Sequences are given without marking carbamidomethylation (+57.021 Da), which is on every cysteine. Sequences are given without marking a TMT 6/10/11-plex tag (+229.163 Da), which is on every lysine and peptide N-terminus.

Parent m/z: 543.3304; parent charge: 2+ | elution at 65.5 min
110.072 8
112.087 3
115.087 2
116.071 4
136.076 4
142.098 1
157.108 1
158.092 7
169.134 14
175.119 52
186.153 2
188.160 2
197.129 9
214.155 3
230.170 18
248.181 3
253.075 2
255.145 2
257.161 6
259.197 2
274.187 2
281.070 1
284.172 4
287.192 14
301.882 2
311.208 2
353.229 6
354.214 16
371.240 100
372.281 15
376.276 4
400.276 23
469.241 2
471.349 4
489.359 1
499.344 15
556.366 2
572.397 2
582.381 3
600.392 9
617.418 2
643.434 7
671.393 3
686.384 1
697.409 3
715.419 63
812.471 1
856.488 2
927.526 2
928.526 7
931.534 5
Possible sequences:
1. GIVTDPVR | 99%
Chemical formula: C45[13C]4H85N12[15N]O14; Mass error: +1.7 ppm; Share of listed intensity explained: 83%; Species: Mus musculus; Measured neutral mass: 1084.646 Da; Residues whose order the peaks leave open: none
Interpreted peaks: 175.119 [y1]; 274.187 [y2]; 371.240 [y3]; 686.384 [y6]; 287.192 [b1]; 400.276 [b2]; 499.344 [b3]; 600.392 [b4]; 715.419 [b5]; 812.471 [b6]; 157.108 [y1-H2O]; 158.092 [y1-NH3]; 257.161 [y2-NH3]; 353.229 [y3-H2O]; 354.214 [y3-NH3]; 469.241 [y4-NH3]; 582.381 [b4-H2O]; 697.409 [b5-H2O]; 259.197 [a1]; 372.281 [a2]; 471.349 [a3]; 572.397 [a4]; 169.134 [PV-CO internal]; 197.129 [PV internal]; 112.087 [immonium R-NH3]; 230.170 [cleaved tag]

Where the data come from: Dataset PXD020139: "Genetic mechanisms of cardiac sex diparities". Organism(s): Mus musculus. Sample details: material: heart; mixed conditions: sexes and strains or genotypes in one TMT set; fraction: 3. The protein sample was treated with trypsin for digestion. Setup: Q Exactive HF, HCD.